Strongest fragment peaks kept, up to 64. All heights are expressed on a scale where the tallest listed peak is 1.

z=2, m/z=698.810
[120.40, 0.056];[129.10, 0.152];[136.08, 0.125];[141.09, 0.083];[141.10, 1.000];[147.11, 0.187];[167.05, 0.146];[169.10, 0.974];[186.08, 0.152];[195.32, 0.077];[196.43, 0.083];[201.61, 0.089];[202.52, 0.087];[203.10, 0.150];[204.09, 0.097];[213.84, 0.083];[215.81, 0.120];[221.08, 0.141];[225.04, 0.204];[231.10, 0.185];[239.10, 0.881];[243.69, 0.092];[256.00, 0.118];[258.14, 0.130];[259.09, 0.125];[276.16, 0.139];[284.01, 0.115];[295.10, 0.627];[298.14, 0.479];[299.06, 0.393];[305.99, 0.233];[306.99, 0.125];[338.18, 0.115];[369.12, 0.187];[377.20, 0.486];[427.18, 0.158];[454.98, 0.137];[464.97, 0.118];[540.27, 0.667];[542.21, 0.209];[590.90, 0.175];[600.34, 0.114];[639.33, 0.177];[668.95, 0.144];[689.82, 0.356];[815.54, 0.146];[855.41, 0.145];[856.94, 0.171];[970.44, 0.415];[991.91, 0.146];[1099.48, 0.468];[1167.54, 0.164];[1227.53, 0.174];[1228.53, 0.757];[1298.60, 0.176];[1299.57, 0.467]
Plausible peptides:
1) PAEEDTN[Deamidated]VYTEK (0.99)
Monoisotopic mass: 1395.6042 Da; From protein: Syndecan-2 (SDC2, P34741); Organism: Homo sapiens; Residues the ladder does not order: T6-N7
What each peak is:
y1-H2O 129.10
immonium Y 136.08
a2 141.10
y1 147.11
b2 169.10
TE-CO internal 203.10
TE internal 231.10
y2-H2O 258.14
EE internal 259.09
y2 276.16
b3 298.14
y3 377.20
b4 427.18
y4 540.27
b5 542.21
y5 639.33
y7 855.41
y8 970.44
y9 1099.48
y10 1228.53
y11 1299.57

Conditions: The biological material was derived from Homo sapiens. Fragmentation by HCD.